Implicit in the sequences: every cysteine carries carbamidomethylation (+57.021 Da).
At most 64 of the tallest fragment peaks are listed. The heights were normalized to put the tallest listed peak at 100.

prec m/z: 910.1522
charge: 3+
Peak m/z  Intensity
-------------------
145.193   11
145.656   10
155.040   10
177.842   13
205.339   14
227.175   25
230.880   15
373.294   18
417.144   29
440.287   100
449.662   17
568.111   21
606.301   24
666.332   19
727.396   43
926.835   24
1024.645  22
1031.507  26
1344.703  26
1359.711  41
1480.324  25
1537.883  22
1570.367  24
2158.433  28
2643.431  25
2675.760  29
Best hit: LLEAGPTQFTTPLPSFTTVASEPPVK
Reliability: 60%
Alternative assignments: something else, 40%
Measured neutral mass: 2727.435 Da
Peaks accounted for: 440.29: y4+ | 727.40: y7+ | 1359.71: y13+ | 227.18: b2+

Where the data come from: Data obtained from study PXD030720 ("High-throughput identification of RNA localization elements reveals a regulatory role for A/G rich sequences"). The sample material stems from Mus musculus. Sample details: material: RNA pull-down eluate from differentiated neuronal cell lysate; extract: desthiobiotinylated RNA affinity purification. The proteins had been digested by trypsin. The mass spectrometer was Q Exactive HF. Note that fragments of known charge are reported as if singly charged.